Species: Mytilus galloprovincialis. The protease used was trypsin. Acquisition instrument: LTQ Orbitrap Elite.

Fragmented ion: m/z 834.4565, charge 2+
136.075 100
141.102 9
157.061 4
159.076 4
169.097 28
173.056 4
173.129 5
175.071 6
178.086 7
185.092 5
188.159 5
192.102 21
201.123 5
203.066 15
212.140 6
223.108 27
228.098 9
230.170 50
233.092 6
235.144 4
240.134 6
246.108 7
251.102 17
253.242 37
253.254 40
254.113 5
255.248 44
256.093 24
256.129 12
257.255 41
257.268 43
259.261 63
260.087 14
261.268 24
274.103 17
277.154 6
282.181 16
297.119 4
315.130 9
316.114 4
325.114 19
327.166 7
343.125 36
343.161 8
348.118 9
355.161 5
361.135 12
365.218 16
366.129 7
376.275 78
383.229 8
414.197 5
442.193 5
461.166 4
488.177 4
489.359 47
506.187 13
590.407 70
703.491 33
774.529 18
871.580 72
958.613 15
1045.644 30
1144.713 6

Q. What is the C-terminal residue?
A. The residue is lysine (K).

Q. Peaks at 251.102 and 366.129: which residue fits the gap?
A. It works out to 115.027, which fits aspartate (D) (residue mass 115.027).

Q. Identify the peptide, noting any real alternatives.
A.
- YSDGTVSSPALTIK[TMT6plex] (99%)

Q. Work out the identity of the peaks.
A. Y immonium (136.075), y1+ (376.275), y6+ (871.580), y3+ (590.407), tag ion (230.170), y2+ (489.359), y4+ (703.491), y8+ (1045.644), internal PA (169.097), a2+ (223.108), internal DGT-H2O (256.093), y5+ (774.529), internal DGT (274.103), b2+ (251.102), internal PAL (282.181), y7+ (958.613), internal SD (203.066), internal SDG (260.087), b5-H2O+ (506.187), internal SPA (256.129), internal SDGT (361.135), b3-H2O+ (348.118), internal PA-CO (141.102), internal PALT (383.229), internal SSPA (343.161), b3+ (366.129), b2-H2O+ (233.092), internal SS (175.071), y9+ (1144.713), internal TV-CO (173.129), internal SP (185.092), internal TV (201.123), internal GT (159.076), internal SS-H2O (157.061), internal DG (173.056)

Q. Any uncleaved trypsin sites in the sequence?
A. No.

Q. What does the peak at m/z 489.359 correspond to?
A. m/z 489.359 = y2+; the last 2 residues (IK), charge 1+.